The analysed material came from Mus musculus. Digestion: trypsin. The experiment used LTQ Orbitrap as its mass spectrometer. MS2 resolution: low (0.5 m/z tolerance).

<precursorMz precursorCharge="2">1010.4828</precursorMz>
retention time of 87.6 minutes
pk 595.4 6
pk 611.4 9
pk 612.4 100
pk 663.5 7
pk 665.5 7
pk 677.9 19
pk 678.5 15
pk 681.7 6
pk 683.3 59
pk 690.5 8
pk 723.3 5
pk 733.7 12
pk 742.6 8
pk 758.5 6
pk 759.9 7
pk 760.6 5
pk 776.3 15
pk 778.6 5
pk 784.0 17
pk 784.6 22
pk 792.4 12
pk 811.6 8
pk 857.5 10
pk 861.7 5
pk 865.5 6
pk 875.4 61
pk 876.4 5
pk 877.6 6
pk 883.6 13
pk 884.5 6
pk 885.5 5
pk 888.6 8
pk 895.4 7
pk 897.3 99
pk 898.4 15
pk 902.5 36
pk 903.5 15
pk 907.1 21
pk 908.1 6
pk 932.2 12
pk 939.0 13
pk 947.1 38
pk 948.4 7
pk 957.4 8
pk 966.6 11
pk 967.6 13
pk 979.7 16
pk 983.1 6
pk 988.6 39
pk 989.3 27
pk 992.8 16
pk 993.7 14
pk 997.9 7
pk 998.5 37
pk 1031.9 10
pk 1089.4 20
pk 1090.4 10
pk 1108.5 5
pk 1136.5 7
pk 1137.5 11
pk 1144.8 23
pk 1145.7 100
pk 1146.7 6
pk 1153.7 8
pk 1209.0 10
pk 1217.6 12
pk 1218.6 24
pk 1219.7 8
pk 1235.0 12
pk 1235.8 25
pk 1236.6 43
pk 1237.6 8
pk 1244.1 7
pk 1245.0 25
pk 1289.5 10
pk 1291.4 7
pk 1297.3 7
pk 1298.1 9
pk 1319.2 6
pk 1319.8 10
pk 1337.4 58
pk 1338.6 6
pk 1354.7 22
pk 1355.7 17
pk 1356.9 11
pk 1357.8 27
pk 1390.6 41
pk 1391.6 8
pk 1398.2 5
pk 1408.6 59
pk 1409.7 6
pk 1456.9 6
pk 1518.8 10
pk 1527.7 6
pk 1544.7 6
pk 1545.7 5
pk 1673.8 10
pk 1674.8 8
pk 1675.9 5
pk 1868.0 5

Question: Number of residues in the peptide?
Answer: Residue count: 18.

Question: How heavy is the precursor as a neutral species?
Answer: The m/z less the proton mass (1.00728), all multiplied by 2, is 2018.951 Da.

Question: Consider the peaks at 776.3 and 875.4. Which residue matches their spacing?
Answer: Between the peaks lies a gap of 99.1, matching valine (V), for which the residue mass is 99.1.

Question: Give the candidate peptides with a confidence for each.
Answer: GADC[Carbamidomethyl]C[Carbamidomethyl]VLVFDVTAPNTFK[Label:13C(6)] (0.99)

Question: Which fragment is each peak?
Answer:
595.4	y(5)-NH3
612.4	y(5)
665.5	y(6)-H2O
683.3	y(6)
776.3	b(7)
784.6	y(7)
857.5	b(8)-H2O
865.5	y(8)-H2O
875.4	b(8)
876.4	b(8) 13C
883.6	y(8)
884.5	y(8) 13C
998.5	y(9)
1137.5	b(10)
1145.7	y(10)
1146.7	y(10) 13C
1218.6	b(11)-H2O
1219.7	b(11)-H2O 13C
1236.6	b(11)
1237.6	b(11) 13C
1337.4	b(12)
1338.6	b(12) 13C
1357.8	y(12)
1390.6	b(13)-H2O
1391.6	b(13)-H2O 13C
1408.6	b(13)
1409.7	b(13) 13C
1456.9	y(13)
1868.0	b(17)

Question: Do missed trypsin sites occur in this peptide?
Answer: The peptide contains none.